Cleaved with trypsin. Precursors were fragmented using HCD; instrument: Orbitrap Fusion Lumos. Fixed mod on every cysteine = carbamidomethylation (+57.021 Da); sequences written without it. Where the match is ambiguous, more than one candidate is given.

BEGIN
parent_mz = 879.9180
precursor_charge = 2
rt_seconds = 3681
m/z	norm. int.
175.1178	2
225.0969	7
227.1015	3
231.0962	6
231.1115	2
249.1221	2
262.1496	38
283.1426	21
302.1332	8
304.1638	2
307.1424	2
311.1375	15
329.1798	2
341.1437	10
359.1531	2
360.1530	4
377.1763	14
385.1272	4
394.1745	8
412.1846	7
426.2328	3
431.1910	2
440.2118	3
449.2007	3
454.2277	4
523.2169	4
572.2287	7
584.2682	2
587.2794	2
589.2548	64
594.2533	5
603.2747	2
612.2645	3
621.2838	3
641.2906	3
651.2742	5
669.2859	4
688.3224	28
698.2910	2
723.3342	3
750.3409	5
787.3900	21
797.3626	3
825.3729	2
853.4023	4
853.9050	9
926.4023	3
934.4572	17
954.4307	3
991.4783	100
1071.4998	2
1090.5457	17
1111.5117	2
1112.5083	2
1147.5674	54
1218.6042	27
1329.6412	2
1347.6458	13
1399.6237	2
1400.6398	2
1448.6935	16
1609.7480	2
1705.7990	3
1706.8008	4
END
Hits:
- YFTEAGVGFVVPDDSR [0.99]
PTMs: none | Precursor mass error: -2.6 ppm | Explained intensity: 86% | Cleavages seen: 13 of 15 | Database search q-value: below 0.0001 | Residues the ladder does not order: Y1-F2, P12-D13
What each peak is:
175.12,y1
231.10,int TE
231.11,int FT-H2O
249.12,int FT
262.15,y2
283.14,a2
302.13,int TEA
304.16,int VGF
311.14,b2
359.15,int TEAG
360.15,y3-NH3
377.18,y3
394.17,b3-H2O
412.18,b3
449.20,int FTEA
523.22,b4-H2O
572.23,y5-NH3
584.27,a5
589.25,y5
594.25,b5-H2O
612.26,b5
641.29,a6
651.27,b6-H2O
669.29,b6
688.32,y6
750.34,b7-H2O
787.39,y7
825.37,b8
934.46,y8
954.43,b9-H2O
991.48,y9
1071.50,b10
1090.55,y10
1147.57,y11
1218.60,y12
1329.64,y13-H2O
1347.65,y13
1448.69,y14